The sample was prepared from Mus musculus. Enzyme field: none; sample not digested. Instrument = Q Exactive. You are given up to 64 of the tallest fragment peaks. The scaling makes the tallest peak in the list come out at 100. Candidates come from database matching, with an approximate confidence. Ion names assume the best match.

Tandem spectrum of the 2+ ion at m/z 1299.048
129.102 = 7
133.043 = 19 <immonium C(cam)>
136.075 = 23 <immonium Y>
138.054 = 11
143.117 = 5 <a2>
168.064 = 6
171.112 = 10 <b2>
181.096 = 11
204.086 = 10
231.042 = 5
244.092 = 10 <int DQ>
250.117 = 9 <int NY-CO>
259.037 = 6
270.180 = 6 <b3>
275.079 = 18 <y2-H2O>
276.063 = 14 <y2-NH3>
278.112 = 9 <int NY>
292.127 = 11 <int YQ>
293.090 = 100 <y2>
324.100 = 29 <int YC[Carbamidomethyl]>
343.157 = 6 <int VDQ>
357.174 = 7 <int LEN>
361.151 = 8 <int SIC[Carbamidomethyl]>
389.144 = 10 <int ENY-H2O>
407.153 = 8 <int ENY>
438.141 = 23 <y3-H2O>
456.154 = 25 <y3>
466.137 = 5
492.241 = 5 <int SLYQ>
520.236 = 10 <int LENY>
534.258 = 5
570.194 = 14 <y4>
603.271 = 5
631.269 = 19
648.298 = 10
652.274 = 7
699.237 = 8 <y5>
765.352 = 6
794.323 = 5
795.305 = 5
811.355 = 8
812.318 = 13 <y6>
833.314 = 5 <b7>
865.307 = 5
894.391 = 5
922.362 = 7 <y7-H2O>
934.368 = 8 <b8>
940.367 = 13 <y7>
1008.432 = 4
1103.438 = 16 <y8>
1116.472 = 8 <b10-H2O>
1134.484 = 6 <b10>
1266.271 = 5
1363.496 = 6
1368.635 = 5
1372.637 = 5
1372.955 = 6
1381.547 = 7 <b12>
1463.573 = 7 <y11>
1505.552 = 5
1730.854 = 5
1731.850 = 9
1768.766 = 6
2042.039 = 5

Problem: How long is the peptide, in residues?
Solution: It has 21 residues.

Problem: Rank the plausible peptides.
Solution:
- GIVDQC[Carbamidomethyl]C[Carbamidomethyl]TSIC[Carbamidomethyl]SLYQLENYC[Carbamidomethyl]N (very strong, 99%)

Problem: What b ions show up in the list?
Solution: b2, b3, b7, b8, b10 and b12.